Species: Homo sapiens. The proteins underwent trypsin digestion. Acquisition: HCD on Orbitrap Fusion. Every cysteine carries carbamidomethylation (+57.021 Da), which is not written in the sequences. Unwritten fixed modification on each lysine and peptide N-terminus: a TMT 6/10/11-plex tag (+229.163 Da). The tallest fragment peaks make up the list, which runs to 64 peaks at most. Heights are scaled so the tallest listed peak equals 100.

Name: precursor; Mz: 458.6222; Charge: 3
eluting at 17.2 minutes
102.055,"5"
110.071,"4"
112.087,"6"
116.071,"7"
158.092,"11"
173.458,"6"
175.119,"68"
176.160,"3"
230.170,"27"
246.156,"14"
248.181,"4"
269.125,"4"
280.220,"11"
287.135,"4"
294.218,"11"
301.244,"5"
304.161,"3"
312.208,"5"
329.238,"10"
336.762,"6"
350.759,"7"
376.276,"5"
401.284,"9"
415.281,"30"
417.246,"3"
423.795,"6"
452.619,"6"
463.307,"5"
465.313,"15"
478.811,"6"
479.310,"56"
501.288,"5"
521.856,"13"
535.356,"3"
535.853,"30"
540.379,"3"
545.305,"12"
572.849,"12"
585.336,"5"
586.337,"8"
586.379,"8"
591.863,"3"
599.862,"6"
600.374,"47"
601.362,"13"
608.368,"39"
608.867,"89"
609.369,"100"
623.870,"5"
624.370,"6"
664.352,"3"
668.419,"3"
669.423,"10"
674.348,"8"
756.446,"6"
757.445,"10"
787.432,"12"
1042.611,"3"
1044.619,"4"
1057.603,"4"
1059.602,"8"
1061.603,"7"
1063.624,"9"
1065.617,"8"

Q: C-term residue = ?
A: Arginine, i.e. R.

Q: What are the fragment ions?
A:
175.119	y1
304.161	y2
417.246	y3
545.305	y4
674.348	y5
787.432	y6
294.218	b1^2
350.759	b2^2
415.281	b3^2
479.310	b4^2
535.853	b5^2
600.374	b6^2
158.092	y1-NH3
287.135	y2-NH3
591.863	b6-NH3^2
452.619	precursor-H2O^3
102.055	Imm-E
112.087	Imm-R-NH3
230.170	intact tag

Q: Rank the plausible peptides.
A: KLEQLER
Conf.: near certain, 99%